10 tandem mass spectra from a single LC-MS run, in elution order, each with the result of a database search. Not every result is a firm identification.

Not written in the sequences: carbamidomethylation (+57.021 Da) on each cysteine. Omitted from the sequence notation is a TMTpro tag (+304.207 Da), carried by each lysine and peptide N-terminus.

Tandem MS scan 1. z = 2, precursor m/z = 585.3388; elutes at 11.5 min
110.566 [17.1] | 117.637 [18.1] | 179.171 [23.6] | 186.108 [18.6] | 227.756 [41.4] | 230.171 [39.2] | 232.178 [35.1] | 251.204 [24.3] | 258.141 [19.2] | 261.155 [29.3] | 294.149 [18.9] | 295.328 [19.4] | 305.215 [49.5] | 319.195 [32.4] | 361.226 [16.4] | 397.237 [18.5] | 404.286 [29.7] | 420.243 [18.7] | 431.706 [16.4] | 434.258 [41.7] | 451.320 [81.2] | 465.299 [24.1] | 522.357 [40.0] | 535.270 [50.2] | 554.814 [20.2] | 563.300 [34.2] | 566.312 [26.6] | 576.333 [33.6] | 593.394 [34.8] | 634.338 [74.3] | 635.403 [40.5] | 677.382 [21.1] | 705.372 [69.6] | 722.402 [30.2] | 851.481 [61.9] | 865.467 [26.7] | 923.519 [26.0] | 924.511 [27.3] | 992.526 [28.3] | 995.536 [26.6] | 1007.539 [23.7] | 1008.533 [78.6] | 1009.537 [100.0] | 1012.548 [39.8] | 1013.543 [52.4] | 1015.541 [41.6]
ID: unknown

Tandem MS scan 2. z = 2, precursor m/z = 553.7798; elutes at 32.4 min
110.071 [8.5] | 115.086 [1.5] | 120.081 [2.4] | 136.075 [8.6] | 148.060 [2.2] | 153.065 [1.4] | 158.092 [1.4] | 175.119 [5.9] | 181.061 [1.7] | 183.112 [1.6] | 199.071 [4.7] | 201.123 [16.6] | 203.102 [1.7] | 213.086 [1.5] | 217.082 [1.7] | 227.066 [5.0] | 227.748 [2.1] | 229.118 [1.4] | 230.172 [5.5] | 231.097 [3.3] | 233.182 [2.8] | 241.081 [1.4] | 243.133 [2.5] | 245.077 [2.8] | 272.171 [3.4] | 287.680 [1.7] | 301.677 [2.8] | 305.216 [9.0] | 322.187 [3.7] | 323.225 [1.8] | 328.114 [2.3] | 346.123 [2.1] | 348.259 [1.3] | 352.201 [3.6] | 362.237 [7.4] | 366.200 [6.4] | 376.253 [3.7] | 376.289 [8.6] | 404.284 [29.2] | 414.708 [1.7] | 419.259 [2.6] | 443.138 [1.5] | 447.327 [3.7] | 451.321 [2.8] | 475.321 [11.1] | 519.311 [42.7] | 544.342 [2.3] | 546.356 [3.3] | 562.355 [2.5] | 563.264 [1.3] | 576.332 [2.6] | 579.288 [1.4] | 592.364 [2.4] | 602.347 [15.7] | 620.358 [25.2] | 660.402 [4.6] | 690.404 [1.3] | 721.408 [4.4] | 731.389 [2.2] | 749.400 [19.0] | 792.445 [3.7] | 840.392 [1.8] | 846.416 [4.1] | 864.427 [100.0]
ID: no peptide assigned

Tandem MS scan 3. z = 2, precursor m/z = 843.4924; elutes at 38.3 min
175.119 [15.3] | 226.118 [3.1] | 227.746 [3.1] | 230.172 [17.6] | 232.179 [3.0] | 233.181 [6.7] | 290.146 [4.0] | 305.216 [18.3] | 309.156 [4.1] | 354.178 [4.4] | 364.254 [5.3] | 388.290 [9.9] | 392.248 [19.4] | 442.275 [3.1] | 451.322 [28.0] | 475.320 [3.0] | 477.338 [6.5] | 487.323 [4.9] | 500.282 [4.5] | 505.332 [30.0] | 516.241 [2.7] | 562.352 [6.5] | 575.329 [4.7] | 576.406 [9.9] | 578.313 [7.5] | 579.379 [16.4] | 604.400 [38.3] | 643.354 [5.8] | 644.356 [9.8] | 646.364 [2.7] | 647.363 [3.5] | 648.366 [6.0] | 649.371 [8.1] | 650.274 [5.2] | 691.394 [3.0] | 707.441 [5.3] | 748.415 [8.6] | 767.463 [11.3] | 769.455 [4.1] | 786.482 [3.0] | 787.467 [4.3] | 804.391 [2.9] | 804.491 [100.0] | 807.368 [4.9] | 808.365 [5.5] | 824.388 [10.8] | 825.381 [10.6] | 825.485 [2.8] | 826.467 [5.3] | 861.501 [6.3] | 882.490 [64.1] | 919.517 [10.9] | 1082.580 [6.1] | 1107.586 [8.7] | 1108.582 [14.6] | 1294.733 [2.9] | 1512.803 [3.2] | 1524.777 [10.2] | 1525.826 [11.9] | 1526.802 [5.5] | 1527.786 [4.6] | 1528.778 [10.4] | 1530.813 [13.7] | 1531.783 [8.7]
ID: not identified

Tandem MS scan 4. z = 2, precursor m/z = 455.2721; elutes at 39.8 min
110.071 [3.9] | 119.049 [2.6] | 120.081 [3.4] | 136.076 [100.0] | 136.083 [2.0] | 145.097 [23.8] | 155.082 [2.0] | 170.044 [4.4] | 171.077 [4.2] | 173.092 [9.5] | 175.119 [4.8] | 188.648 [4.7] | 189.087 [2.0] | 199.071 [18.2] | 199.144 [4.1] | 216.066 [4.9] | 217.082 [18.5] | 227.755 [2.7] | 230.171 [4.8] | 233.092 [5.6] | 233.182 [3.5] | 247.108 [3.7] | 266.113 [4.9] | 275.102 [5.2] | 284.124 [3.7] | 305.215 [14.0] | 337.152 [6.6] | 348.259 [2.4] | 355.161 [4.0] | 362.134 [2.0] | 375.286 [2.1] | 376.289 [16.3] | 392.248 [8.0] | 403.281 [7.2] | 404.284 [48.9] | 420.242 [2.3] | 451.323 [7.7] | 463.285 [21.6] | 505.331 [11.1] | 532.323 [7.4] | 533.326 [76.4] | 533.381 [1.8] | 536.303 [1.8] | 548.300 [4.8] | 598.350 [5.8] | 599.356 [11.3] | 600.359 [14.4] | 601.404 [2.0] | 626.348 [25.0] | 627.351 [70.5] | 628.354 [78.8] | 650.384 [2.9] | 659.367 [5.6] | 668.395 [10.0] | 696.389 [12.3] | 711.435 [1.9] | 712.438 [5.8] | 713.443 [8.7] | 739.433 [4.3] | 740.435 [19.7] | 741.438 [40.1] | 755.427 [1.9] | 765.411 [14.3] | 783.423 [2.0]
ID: no peptide assigned

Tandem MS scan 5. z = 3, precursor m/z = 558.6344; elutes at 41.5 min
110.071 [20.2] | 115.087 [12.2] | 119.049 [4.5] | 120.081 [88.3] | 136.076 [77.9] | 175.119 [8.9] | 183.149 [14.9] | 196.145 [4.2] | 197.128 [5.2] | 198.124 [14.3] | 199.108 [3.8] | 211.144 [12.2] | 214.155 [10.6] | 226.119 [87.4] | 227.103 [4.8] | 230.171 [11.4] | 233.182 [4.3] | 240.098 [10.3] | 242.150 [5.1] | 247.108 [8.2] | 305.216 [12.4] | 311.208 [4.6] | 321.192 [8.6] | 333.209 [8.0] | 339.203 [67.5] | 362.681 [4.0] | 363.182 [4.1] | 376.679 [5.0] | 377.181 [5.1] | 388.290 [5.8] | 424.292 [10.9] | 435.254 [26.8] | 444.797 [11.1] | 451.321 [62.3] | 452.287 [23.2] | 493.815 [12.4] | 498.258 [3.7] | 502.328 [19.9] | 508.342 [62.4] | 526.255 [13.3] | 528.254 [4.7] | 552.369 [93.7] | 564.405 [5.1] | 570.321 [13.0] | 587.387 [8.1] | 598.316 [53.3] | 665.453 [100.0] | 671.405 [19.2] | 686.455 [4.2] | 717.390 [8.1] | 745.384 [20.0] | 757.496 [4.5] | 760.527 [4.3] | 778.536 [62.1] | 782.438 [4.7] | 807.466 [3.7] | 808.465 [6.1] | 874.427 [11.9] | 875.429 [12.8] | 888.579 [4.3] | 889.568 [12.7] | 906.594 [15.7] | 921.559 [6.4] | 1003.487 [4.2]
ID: not identified

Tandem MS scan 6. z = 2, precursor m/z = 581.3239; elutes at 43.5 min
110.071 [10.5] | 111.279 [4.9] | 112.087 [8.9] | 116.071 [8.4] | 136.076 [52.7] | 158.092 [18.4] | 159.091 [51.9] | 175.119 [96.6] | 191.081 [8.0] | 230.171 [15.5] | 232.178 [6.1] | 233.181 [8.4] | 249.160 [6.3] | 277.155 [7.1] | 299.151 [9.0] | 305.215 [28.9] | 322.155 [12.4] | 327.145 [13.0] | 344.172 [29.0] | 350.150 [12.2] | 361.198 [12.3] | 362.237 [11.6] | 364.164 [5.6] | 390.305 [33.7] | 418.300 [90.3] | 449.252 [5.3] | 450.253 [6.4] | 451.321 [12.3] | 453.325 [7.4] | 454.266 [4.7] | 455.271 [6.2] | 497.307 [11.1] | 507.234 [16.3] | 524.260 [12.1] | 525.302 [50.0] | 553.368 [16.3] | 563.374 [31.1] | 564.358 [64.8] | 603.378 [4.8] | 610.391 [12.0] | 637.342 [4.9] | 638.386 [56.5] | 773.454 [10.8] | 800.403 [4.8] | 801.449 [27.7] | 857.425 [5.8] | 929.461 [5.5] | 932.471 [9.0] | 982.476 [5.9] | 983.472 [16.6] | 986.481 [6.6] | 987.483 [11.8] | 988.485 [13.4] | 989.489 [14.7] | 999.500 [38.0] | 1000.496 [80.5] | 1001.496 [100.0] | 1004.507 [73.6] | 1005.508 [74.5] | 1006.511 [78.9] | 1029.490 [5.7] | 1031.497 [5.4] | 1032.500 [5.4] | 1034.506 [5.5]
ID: unassigned

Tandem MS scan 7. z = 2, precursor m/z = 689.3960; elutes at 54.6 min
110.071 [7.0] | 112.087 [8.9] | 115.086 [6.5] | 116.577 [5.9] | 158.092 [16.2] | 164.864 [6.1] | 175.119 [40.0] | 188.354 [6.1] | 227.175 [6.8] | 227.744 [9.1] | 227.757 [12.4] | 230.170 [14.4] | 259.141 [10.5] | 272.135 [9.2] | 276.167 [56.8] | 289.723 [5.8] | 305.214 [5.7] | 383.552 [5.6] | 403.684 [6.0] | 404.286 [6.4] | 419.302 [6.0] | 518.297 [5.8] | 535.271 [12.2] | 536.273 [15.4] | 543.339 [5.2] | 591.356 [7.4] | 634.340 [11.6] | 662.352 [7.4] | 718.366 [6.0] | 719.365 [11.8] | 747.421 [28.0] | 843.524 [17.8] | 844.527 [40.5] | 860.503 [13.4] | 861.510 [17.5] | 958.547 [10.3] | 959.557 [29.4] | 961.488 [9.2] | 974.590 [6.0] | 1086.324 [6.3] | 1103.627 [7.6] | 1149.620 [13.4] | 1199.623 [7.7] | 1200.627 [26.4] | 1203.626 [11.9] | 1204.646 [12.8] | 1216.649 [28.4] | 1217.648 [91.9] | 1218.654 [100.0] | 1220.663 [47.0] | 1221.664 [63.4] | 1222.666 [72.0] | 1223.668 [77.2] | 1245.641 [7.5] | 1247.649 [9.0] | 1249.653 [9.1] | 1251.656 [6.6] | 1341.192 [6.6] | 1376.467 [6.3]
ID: DDVLLLETR
Est. probability: 90%
Monoisotopic mass: 1376.7836 Da | Order not fixed by the main ion series: L6-E7
Matched peaks: 175.119 (y1) | 276.167 (y2) | 518.297 (y4) | 843.524 (y7) | 958.547 (y8) | 535.271 (b2) | 634.340 (b3) | 747.421 (b4) | 860.503 (b5) | 158.092 (y1-NH3) | 259.141 (y2-NH3) | 112.087 (Imm-R-NH3) | 305.214 (tag ion)

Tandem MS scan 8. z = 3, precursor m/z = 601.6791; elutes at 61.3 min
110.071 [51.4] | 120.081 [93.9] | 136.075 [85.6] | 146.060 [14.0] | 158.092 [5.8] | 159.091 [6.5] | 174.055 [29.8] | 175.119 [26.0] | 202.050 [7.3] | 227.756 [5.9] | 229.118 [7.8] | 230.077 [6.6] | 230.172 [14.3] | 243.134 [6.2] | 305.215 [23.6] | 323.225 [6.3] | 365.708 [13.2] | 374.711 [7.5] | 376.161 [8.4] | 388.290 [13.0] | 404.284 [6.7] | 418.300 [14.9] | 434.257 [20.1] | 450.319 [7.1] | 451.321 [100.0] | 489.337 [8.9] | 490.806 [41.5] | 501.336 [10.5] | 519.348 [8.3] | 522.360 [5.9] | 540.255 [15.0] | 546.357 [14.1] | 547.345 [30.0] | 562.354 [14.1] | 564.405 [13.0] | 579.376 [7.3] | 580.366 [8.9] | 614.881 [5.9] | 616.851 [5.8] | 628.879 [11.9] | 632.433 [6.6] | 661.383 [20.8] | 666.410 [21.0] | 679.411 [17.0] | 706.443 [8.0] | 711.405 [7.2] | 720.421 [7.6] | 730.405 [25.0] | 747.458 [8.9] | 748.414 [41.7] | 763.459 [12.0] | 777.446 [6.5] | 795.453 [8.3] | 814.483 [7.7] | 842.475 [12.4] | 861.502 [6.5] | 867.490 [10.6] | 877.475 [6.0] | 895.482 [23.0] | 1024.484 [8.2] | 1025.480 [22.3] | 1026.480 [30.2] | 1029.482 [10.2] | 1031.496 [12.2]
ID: ELNSFLESQK
Est. probability: 99%
Monoisotopic mass: 1802.0071 Da | Order not fixed by the main ion series: none
Matched peaks: 451.321 (y1) | 579.376 (y2) | 666.410 (y3) | 795.453 (y4) | 434.257 (b1) | 547.345 (b2) | 661.383 (b3) | 748.414 (b4) | 895.482 (b5) | 562.354 (y2-NH3) | 777.446 (y4-H2O) | 730.405 (b4-H2O) | 877.475 (b5-H2O) | 519.348 (a2) | 720.421 (a4) | 867.490 (a5) | 120.081 (Imm-F) | 305.215 (tag ion)

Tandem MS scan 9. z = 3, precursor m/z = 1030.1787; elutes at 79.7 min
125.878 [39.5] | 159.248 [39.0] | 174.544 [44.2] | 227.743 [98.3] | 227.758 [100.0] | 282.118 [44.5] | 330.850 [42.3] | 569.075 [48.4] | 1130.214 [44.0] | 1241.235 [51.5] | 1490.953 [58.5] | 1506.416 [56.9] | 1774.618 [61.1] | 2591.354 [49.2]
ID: no confident match

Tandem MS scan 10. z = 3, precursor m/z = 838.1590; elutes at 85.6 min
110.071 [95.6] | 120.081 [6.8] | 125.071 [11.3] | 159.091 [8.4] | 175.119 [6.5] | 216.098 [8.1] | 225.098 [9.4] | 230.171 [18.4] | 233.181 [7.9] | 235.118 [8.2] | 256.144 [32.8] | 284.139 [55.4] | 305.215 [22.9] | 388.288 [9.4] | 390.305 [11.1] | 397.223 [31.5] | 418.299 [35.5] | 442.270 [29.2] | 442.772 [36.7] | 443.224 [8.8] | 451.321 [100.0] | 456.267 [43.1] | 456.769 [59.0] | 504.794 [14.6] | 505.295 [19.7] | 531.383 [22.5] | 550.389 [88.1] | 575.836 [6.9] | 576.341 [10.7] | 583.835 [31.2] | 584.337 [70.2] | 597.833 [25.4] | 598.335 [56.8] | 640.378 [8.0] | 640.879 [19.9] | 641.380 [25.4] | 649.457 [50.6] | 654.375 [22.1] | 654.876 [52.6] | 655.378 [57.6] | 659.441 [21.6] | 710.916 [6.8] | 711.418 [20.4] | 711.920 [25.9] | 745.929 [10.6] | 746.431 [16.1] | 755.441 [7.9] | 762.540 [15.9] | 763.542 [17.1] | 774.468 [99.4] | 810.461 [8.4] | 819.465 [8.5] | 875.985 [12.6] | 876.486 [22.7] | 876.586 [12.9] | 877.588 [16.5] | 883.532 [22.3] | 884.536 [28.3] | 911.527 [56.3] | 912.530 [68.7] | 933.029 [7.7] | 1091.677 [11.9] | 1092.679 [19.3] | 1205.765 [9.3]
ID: no confident match

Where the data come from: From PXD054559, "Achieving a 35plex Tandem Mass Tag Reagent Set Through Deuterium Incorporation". Species: Homo sapiens. The sample: material: cells. Proteolytic enzyme: trypsin. Fragmented using HCD.